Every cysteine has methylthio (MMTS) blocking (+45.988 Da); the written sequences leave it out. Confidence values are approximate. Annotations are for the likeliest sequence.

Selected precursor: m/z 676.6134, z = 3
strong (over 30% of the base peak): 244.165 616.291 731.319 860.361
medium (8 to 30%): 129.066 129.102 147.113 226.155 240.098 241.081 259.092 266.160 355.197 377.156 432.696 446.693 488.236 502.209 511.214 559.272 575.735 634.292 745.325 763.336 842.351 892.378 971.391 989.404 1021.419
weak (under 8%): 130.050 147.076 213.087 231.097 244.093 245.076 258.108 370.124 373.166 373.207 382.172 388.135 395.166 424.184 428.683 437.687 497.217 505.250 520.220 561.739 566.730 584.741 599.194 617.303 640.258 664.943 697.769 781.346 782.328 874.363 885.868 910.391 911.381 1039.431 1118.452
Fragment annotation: 147.113 [y1 +K], 244.165 [y2 +P], 373.207 [y3 +E], 488.236 [y4 +D], 559.272 [y5 +A], 616.291 [y6 +G], 731.319 [y7 +N[Deamidated]], 860.361 [y8 +E], 989.404 [y9 +E], 1118.452 [y10 +E], 885.868 [y15(2+)], 258.108 [b2 +EQ], 395.166 [b3 +H], 781.346 [b6 +KEE], 910.391 [b7 +E], 1039.431 [b8 +E], 520.220 [b8(2+)], 584.741 [b9(2+) +E], 129.102 [y1-H2O], 226.155 [y2-H2O], 355.197 [y3-H2O], 842.351 [y8-H2O], 971.391 [y9-H2O], 240.098 [b2-H2O], 241.081 [b2-NH3], 377.156 [b3-H2O], 505.250 [b4-H2O], 634.292 [b5-H2O], 763.336 [b6-H2O], 382.172 [b6-H2O(2+)], 892.378 [b7-H2O], 446.693 [b7-H2O(2+)], 1021.419 [b8-H2O], 511.214 [b8-H2O(2+)], 575.735 [b9-H2O(2+)], 640.258 [b10-H2O(2+)], 697.769 [b11-H2O(2+)], 129.066 [int GA], 231.097 [int EE-CO], 244.093 [int N[Deamidated]GA], 245.076 [int EN[Deamidated]], 259.092 [int EE], 266.160 [int HK], 370.124 [int EEE-H2O], 388.135 [int EEE]
Rank 1: EQHKEEEEEEN[Deamidated]GADEPK
P(correct): 99%
Could also be: nothing close
Chemical formula: C81H122N22O39 | Calculated mass: 2026.8240 Da | Measured neutral mass: 2026.818 Da | Order not shown by the fragments: E1-Q2, K4-E6

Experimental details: Organism of origin: Marchantia polymorpha. Digestion: trypsin. Spectra from Orbitrap Exploris 480, fragmentation method HCD.